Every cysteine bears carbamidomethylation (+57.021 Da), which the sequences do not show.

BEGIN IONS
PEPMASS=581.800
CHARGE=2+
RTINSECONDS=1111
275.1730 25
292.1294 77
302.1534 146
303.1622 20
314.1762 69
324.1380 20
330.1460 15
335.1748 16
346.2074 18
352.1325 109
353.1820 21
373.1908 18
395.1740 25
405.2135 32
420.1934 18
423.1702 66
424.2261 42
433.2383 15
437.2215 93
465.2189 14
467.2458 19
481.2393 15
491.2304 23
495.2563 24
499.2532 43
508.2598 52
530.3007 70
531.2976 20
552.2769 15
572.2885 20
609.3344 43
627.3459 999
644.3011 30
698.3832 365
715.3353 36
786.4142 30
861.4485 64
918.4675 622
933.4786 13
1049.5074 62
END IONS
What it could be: {"LMGYAPPSAAGK": "99%"}
Mods: none; Formula: C52H83N13O15S; Explained intensity: 85%; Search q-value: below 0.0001; Protein match: Signal recognition particle protein (ffh, Q1D2W0); Location: 512-523; Measured neutral mass: 1161.585 Da; Stretches of unproven order: A10-K12
Explained peaks: y7 at 627.3459, y10 at 918.4675, y8 at 698.3832, b3 at 302.1534, MGY internal at 352.1325, a4 at 437.2215, GYA internal at 292.1294, y6 at 530.3007, y7++ at 314.1762, MGYA internal at 423.1702, y9 at 861.4485, y11 at 1049.5074, y7-H2O at 609.3344, y3 at 275.1730, APPS internal at 353.1820, y4 at 346.2074, y5 at 433.2383, PPSAAG internal at 481.2393, b4 at 465.2189

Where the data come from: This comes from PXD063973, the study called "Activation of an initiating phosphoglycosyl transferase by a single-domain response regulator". This one is from Myxococcus xanthus DK 1622. Experimental condition: strain: DK1622 background; material: cells. Peptides were produced with trypsin as the protease. The mass spectrometer used was Orbitrap Exploris 480, with HCD as the fragmentation method.